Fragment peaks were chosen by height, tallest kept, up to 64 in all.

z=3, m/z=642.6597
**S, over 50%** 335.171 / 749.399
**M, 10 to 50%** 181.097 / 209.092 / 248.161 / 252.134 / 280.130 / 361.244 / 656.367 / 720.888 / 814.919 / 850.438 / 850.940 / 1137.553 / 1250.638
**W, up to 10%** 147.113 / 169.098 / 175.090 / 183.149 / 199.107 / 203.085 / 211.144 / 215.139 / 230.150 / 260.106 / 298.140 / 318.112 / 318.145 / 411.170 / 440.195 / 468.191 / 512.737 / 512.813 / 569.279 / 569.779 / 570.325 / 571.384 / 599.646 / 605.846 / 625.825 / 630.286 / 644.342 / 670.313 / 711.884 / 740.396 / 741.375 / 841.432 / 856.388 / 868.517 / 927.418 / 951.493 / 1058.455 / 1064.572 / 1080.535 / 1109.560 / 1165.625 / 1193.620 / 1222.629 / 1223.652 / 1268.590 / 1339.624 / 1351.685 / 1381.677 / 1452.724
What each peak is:
147.113	y1
248.161	y2
361.244	y3
571.384	y5
868.517	y8
512.813	y9²⁺
570.325	y10²⁺
605.846	y11²⁺
656.367	y12²⁺
720.888	y13²⁺
749.399	y14²⁺
814.919	y15²⁺
850.438	y16²⁺
599.646	y17³⁺
298.140	b3
1058.455	b10
230.150	y2-H2O
711.884	y13-H2O²⁺
740.396	y14-H2O²⁺
841.432	y16-H2O²⁺
209.092	b2-H2O
280.130	b3-H2O
411.170	b4-H2O
468.191	b5-H2O
199.107	a2
169.098	internal PA
175.090	internal AM-CO
183.149	internal PI-CO
203.085	internal AM
211.144	internal PI
215.139	internal IT
260.106	internal AMG
318.112	internal MGE
850.940	y16²⁺ isotope
Rank 1: EPAMGETADRPEAPIITK
Estimated confidence: almost certain, 99%
Other contenders: none close
Explained intensity: 65%
Bond coverage: 14 of 17
Neutral mass: 1924.957 Da
Order taken from the database: P11-A13, P14-I15

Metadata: Sample conditions: organism: Helicobacter pylori. Digestion was done with trypsin.